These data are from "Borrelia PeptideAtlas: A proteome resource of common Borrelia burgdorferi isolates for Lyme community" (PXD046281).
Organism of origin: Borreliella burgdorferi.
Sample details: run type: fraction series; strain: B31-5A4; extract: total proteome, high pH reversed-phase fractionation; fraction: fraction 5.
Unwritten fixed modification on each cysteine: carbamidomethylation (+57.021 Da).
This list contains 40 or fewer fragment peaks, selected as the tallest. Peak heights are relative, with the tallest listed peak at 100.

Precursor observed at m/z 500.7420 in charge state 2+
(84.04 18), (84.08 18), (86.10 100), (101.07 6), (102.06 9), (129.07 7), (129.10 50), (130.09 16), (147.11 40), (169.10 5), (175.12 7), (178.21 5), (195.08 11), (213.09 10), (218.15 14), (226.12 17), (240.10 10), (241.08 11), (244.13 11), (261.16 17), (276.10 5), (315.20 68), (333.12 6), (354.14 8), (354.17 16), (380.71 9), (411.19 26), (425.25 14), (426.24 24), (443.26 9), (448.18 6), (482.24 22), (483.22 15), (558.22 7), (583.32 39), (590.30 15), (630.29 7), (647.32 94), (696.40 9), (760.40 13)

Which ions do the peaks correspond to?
{"y1": 147.11, "y2": 218.15, "y3": 315.20, "y4": 443.26, "y5": 590.30, "y6": 647.32, "y7": 760.40, "y7^2": 380.71, "b2": 241.08, "b3": 354.17, "b4": 411.19, "b5": 558.22, "y1-18": 129.10, "y1-17": 130.09, "y4-18": 425.25, "y4-17": 426.24, "y6-64": 583.32, "y6-17": 630.29, "y7-64": 696.40, "a1": 84.04, "a2": 213.09, "int(PA)": 169.10, "int(QP)": 226.12, "int(M[Oxidation]Q)": 276.10, "int(GM[Oxidation]Q)": 333.12, "imm(K-17)": 84.08, "imm(L/I)": 86.10, "imm(Q)": 101.07, "imm(E)": 102.06}

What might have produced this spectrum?
  [Glu->pyro-Glu]-EELGM[Oxidation]QPAK (99%)

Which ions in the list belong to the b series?
b2, b3, b4 and b5.

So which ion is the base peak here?
m/z 86.10 is labelled imm(L/I), which refers to the immonium ion of leucine or isoleucine.

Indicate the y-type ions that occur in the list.
y1, y2, y3, y4, y5, y6 and y7.

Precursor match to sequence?
The m/z calculates to 500.7420, so the error is -0.1 ppm.